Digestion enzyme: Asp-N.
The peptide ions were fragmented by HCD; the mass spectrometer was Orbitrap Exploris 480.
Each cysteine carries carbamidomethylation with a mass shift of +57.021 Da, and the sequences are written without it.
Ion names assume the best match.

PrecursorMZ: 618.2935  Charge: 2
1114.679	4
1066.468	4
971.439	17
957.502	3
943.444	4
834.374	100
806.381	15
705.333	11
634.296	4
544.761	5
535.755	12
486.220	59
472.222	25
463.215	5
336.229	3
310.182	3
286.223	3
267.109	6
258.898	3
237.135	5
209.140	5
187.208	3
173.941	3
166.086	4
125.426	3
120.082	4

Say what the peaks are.
y_1 +F at 166.086 | y_9++ at 544.761 | b_5 at 634.296 | b_6 +A at 705.333 | b_7 +E at 834.374 | b_8 +H at 971.439 | b_8++ at 486.220 | b_9++ +V at 535.755 | a_7 at 806.381 | a_8 at 943.444 | internal HV-CO at 209.140 | internal HV at 237.135 | internal EH at 267.109 | imm. F at 120.082

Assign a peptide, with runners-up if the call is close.
FRDNTAEHVF, confident

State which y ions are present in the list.
y1 and y9.